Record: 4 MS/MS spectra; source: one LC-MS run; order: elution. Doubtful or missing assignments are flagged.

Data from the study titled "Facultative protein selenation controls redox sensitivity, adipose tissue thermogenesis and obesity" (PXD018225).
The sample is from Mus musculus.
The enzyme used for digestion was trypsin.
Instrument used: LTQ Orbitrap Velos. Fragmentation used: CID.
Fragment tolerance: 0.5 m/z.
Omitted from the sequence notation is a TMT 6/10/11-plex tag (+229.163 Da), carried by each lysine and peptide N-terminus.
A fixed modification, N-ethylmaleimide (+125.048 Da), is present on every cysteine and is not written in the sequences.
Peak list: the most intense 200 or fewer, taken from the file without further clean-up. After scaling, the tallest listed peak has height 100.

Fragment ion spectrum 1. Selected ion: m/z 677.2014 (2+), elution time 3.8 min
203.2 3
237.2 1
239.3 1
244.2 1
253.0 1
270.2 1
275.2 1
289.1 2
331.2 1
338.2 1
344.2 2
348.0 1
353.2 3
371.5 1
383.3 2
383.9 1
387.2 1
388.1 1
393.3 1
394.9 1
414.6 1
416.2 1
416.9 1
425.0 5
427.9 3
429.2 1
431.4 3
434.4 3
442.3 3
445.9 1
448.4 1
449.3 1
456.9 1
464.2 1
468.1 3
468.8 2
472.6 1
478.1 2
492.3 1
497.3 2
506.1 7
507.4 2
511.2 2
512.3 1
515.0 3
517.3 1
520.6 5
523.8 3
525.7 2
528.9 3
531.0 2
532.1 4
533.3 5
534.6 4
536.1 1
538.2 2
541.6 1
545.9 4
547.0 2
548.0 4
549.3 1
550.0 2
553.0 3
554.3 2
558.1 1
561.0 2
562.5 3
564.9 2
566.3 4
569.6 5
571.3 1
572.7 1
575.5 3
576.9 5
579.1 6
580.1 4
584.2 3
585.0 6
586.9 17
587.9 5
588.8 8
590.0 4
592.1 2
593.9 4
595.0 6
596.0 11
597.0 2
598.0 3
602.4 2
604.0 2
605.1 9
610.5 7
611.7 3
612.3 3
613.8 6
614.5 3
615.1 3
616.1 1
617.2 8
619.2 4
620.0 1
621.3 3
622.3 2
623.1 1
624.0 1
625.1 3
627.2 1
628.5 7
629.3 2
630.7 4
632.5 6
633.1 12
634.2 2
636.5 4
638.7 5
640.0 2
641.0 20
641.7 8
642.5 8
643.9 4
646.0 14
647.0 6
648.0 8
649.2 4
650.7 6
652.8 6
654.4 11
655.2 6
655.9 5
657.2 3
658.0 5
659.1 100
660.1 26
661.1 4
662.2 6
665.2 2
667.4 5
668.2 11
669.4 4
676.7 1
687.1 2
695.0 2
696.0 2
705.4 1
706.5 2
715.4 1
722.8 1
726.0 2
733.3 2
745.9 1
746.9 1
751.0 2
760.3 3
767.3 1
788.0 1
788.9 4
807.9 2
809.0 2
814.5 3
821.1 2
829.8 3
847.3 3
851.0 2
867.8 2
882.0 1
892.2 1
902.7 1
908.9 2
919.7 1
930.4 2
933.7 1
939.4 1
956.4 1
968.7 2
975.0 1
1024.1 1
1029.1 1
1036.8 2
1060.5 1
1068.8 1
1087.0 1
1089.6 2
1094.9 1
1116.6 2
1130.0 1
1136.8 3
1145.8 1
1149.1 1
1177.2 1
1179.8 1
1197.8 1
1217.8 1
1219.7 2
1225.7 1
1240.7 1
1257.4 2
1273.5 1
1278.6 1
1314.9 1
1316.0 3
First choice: no reliable match

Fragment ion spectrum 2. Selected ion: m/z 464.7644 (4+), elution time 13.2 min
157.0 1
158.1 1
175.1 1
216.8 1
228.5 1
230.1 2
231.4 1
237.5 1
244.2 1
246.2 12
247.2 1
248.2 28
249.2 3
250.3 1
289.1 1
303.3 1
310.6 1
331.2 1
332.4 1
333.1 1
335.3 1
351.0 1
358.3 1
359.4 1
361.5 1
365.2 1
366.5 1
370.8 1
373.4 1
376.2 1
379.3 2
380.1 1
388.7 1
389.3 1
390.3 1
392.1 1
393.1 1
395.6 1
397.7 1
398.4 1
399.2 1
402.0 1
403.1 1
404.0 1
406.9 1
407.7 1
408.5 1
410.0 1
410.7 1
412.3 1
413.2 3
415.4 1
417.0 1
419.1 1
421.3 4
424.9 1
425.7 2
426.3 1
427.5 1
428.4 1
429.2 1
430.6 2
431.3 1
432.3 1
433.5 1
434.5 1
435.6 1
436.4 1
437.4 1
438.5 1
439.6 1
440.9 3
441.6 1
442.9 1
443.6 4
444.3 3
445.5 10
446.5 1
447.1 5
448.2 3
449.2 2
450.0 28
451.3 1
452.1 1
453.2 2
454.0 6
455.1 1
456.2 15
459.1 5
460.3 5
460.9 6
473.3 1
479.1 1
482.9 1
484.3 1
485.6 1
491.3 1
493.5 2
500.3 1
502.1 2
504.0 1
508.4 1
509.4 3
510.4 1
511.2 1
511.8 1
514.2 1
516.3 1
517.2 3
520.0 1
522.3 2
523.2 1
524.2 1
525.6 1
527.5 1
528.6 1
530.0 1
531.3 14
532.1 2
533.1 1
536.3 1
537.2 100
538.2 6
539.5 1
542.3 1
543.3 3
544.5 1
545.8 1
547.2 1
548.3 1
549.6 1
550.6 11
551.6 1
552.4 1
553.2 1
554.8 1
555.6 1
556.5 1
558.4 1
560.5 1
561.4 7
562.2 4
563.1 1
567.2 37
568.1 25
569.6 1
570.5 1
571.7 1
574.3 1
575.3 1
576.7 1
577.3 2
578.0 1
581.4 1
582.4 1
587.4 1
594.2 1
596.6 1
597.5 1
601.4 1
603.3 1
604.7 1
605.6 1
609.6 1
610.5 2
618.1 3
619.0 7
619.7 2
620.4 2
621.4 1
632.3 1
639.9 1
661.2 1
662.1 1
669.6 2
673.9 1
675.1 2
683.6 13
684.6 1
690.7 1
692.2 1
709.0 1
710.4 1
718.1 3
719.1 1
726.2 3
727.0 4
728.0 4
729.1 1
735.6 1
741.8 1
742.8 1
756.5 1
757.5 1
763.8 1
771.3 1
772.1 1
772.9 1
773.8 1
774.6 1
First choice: none found

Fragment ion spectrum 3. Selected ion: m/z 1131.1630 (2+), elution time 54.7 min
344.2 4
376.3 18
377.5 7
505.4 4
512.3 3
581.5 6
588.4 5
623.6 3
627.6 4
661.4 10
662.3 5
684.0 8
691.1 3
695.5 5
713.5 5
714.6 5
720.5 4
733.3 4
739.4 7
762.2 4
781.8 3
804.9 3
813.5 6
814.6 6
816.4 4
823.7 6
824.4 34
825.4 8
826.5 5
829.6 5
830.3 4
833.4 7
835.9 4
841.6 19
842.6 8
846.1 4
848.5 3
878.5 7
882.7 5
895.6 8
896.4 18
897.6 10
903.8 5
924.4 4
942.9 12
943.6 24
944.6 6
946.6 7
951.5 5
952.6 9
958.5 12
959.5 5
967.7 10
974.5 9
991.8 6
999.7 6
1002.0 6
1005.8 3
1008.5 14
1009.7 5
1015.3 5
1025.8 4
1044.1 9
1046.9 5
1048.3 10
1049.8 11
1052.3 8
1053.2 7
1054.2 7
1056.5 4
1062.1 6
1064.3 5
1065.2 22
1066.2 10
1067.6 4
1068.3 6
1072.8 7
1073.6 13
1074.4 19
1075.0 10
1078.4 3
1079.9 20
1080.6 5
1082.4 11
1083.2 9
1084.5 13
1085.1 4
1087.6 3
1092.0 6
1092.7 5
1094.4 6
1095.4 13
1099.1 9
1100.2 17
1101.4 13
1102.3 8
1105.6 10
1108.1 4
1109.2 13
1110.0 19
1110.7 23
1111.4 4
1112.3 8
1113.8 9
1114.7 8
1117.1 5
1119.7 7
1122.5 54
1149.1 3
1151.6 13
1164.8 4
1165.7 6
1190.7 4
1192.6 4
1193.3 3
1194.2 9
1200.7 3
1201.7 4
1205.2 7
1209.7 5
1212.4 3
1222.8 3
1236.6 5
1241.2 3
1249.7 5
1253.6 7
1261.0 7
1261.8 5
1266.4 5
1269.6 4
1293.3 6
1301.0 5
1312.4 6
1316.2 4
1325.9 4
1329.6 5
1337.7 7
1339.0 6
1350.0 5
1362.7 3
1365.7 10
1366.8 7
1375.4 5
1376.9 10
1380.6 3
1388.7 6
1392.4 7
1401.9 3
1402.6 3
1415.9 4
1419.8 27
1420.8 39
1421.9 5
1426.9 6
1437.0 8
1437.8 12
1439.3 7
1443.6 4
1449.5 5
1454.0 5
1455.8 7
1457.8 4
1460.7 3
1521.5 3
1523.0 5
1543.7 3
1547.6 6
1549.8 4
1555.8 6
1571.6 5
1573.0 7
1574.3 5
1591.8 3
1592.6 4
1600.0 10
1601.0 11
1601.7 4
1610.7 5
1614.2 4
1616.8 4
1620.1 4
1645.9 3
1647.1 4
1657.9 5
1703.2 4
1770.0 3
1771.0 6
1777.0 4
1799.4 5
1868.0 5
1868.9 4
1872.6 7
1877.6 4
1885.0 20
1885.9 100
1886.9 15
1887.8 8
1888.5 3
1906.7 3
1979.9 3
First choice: no confident match

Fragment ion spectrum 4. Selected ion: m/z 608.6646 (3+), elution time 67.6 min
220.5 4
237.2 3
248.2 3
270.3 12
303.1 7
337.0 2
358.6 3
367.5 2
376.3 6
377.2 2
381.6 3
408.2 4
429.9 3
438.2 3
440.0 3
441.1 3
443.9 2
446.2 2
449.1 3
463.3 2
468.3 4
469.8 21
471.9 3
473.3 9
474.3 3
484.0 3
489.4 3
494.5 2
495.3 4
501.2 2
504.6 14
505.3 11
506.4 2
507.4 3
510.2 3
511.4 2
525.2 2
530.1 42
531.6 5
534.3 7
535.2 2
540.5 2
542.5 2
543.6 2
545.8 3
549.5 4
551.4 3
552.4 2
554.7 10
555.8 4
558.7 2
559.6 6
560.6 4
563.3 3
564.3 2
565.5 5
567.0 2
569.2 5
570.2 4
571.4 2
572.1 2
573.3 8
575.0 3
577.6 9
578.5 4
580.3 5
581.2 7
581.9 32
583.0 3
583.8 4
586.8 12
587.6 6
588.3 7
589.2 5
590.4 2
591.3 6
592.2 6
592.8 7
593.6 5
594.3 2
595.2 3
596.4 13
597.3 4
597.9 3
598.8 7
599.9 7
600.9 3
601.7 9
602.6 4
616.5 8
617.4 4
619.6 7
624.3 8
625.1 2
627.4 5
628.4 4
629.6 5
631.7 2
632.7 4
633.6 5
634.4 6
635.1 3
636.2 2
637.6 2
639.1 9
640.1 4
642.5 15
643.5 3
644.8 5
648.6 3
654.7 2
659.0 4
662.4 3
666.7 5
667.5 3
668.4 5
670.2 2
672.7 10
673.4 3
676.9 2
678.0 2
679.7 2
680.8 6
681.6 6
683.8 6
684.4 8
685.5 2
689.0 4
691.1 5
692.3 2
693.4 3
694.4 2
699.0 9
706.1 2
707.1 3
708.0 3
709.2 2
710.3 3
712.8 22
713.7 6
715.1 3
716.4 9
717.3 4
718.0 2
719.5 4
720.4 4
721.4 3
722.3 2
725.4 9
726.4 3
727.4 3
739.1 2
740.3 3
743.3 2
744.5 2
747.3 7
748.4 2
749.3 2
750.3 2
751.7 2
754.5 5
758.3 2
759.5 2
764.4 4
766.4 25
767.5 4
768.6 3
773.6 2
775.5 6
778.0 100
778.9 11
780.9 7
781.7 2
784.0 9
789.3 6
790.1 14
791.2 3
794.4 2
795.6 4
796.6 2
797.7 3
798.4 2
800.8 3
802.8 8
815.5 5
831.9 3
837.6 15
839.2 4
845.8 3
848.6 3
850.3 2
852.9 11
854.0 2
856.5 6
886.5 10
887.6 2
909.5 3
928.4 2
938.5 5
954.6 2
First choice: unassigned